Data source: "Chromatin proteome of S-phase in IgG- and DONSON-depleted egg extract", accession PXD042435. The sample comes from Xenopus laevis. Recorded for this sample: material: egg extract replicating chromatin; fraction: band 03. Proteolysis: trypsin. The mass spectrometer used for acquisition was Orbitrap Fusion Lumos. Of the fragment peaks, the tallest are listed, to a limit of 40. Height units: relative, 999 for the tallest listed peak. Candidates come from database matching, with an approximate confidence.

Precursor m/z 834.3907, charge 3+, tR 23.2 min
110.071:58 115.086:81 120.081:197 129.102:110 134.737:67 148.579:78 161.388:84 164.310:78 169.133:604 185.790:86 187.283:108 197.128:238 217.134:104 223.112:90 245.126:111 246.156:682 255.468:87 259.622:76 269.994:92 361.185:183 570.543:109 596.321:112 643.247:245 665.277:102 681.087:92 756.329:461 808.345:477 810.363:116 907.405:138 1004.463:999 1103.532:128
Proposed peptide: FNDEHIPDSPFVVPVGSTSDDAR (confidence 90%)
Modifications: none
Molecular formula: C109H161N29O39
Calculated mass: 2500.1506 Da
Bond coverage: 8 of 22
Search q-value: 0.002
Observed mass: 2500.150 Da
Annotation: immonium H = 110.071 | immonium F = 120.081 | internal-VP-CO = 169.133 | internal-VP = 197.128 | internal-PF-CO = 217.134 | internal-PF = 245.126 | y2 = 246.156 | y3 = 361.185 | b5 = 643.247 | b6 = 756.329 | y8 = 808.345 | y9 = 907.405 | y10 = 1004.463 | y11 = 1103.532